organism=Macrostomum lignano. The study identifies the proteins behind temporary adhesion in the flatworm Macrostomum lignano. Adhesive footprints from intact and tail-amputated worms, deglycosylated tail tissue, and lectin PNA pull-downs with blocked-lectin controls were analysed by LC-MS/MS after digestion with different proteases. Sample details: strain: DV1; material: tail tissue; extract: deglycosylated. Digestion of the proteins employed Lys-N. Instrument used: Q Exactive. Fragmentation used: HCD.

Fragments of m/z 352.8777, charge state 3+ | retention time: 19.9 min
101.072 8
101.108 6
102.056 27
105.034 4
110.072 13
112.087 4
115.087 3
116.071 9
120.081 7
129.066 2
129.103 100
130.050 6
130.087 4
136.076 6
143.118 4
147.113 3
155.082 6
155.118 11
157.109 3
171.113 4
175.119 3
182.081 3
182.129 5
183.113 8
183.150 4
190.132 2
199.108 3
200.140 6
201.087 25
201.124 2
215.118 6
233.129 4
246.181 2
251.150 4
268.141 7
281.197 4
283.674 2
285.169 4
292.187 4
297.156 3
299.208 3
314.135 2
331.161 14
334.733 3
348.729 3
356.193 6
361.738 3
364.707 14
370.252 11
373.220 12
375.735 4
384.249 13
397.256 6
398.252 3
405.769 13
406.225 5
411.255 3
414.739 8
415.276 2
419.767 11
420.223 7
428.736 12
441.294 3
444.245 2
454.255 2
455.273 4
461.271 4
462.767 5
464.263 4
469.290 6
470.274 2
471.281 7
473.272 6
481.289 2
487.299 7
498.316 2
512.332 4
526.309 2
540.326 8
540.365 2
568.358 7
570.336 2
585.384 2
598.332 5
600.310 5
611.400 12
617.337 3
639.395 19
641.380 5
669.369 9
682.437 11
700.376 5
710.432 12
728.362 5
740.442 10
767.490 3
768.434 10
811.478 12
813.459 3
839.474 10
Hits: unassigned
Precursor neutral mass: 1055.611 Da